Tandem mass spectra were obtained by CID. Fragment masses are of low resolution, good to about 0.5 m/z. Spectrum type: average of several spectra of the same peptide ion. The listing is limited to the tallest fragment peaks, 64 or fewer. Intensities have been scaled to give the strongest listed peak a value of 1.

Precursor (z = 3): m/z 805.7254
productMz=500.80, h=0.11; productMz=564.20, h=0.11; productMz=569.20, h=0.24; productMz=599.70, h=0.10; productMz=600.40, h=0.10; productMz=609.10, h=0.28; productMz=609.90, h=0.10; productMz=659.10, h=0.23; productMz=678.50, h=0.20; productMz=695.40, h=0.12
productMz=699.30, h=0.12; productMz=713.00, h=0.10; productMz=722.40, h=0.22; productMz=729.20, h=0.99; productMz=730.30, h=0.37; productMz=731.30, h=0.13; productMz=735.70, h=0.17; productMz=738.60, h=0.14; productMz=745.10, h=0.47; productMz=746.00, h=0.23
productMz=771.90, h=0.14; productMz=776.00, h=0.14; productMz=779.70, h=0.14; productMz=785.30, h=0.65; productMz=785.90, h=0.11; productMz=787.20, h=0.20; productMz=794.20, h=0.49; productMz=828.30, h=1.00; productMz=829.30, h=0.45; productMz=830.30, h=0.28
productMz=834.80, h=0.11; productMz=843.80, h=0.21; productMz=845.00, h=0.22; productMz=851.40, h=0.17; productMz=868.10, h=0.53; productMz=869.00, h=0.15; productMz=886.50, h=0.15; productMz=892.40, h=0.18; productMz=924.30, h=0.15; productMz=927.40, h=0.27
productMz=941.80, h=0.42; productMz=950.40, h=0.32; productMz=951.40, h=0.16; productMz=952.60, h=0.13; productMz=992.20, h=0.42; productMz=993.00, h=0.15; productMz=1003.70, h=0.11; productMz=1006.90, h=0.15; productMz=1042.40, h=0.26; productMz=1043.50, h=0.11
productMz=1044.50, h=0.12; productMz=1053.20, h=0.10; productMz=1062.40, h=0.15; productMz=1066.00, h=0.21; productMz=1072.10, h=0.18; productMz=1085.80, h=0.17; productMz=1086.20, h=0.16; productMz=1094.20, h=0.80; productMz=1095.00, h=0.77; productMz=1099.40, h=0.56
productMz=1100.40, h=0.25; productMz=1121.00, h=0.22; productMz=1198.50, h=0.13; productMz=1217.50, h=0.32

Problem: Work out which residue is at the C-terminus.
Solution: R (arginine).

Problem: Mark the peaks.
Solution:
- y4+, 569.20
- y5+ +C[+57.0215], 729.20
- y6+ +V, 828.30
- y7+ +V, 927.40
- y8+ +D, 1042.40
- y9+ +G, 1099.40
- y10+ +V, 1198.50
- y10++, 599.70
- y15++, 868.10
- y16++ +F, 941.80
- y17++ +T, 992.20
- y18++ +M[+15.9949], 1066.00
- y19++ +G, 1094.20
- b8+, 950.40
- b11+ +PVA, 1217.50
- b14++ +VGD, 745.10
- b16++ +VV, 843.80
- b20++, 1121.00
- b13-H2O++, 678.50
- b15-H2O++, 785.30
- b15++ or b7+, 794.20
- y5+ isotope, 730.30
- y6+ isotope, 829.30
- b8+ isotope, 951.40
- y8+ isotope, 1043.50
- y9+ isotope, 1100.40

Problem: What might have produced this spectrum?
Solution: VEGM[+15.9949]TFLRPVAVGDVVC[+57.0215]C[+57.0215]YAR
Certainty: secure

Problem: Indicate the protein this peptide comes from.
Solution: Acyl-CoA thioester hydrolase YciA (yciA, P0A8Z0), residues 59 to 79.

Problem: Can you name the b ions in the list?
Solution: b8, b11, b14, b16 and b20.